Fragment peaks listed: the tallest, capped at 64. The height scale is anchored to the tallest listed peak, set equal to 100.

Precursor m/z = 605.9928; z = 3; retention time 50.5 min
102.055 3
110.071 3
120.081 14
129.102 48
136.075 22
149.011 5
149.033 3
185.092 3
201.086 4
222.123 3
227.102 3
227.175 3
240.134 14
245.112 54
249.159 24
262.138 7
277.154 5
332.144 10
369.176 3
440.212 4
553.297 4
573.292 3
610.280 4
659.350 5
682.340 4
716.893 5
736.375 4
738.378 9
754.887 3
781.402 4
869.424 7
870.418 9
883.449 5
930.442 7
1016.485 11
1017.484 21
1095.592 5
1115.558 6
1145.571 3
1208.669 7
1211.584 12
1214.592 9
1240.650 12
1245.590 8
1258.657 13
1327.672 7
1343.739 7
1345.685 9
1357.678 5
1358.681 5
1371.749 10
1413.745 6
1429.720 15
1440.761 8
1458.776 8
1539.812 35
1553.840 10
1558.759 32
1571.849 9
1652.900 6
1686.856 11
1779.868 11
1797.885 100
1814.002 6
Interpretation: YINGRYYSKIIISPE, almost certain
Molecular formula: C85H130N20O24
Backbone bonds with an ion: 9 of 14
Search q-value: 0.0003
Protein match: CD166 antigen (ALCAM, Q9BH13)
Protein's organism: Bos taurus
Observed mass: 1814.957 Da
Order not shown by the fragments: N3-Y7, P14-E15
Explained peaks:
- imm E, 102.06
- imm Y, 136.08
- y2-H2O, 227.10
- y2, 245.11
- a2, 249.16
- b2, 277.15
- y3, 332.14
- b9²⁺, 573.29
- b7, 930.44
- b8, 1017.48
- b9, 1145.57
- b10-H2O, 1240.65
- b10, 1258.66
- a11, 1343.74
- b11, 1371.75
- y13, 1539.81
- b13-H2O, 1553.84
- b13, 1571.85
- y14, 1652.90
Probable co-eluting peptide: EKEAIEVFMKNSFKD, charge 3, m/z 605.64; its peaks: y2 262.14, y5 610.28, y6 738.38, y8 1016.49, y9 1115.56, y11 1357.68

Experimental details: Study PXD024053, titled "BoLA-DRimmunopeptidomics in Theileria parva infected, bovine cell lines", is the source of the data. Organism(s): Bos taurus. Digestion enzyme: none used.